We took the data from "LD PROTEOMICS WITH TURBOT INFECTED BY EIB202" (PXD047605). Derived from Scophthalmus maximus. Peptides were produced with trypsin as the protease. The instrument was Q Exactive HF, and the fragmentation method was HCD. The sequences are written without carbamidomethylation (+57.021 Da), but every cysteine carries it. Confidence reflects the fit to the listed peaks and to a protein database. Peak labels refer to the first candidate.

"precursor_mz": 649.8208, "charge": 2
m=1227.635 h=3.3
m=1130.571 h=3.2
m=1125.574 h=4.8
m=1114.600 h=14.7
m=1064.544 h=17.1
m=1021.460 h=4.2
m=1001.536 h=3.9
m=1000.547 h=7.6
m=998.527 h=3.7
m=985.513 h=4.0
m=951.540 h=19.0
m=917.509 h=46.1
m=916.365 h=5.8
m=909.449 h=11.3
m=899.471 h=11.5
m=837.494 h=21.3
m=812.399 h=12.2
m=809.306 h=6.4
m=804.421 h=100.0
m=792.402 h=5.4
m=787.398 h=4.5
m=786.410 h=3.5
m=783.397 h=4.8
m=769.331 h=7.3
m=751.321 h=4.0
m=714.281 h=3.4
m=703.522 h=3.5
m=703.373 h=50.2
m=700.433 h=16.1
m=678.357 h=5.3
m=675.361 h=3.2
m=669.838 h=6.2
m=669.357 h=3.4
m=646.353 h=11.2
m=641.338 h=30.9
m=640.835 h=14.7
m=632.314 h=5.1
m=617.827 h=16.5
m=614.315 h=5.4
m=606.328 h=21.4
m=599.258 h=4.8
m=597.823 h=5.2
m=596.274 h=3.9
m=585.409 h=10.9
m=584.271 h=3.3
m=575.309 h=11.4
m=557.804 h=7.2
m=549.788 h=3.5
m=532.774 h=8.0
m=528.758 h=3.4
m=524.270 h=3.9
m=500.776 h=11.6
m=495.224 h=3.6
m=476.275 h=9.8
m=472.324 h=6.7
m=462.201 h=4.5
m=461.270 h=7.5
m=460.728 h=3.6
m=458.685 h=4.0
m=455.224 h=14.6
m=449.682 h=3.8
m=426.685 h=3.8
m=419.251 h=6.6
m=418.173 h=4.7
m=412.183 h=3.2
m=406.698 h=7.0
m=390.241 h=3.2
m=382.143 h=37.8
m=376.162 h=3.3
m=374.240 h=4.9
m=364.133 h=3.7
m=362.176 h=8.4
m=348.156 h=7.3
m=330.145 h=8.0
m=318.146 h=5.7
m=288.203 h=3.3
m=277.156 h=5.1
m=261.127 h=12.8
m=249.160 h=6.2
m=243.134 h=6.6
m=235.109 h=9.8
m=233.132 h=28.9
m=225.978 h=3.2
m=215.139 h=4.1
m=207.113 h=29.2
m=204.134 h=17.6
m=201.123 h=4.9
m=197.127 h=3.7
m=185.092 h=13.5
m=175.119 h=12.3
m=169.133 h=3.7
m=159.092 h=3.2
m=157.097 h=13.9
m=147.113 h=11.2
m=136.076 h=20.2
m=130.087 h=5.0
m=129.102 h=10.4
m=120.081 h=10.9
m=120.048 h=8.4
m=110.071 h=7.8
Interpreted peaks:
  120.081 imm F
  129.102 y1-18
  130.087 y1-17
  147.113 y1
  204.134 y2
  207.113 a2
  235.109 b2
  318.146 b3-64
  362.176 int. M[Oxidation]IT
  364.133 b3-18
  374.240 y4
  382.143 b3
  461.270 y5
  495.224 b4
  500.776 y11-64^2+
  532.774 y11^2+
  596.274 b5
  617.827 prec-64^2+
  646.353 y7
  703.373 y8
  786.410 y9-18
  787.398 y9-17
  804.421 y9
  917.509 y10
  1000.547 y11-64
  1064.544 y11
Interpretation: SFM[Oxidation]ITGANSGIGK - strong, 90%
Elemental formula: C55H91N15O19S | Monoisotopic mass: 1297.6336 Da | Error: -5.1 ppm | Intensity explained: 44% | Cleavages seen: 9 of 12 | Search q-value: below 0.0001 | Precursor neutral mass: 1297.627 Da | Stretches of unproven order: S1-F2, A7-N8, G10-I11
Another precursor seems to contribute: TWHESQM[Oxidation]VEVQTQVSHNTEALK, charge 4, m/z 650.31; its peaks: b6 769.331, b7 916.365, y9 998.527, y11 1227.635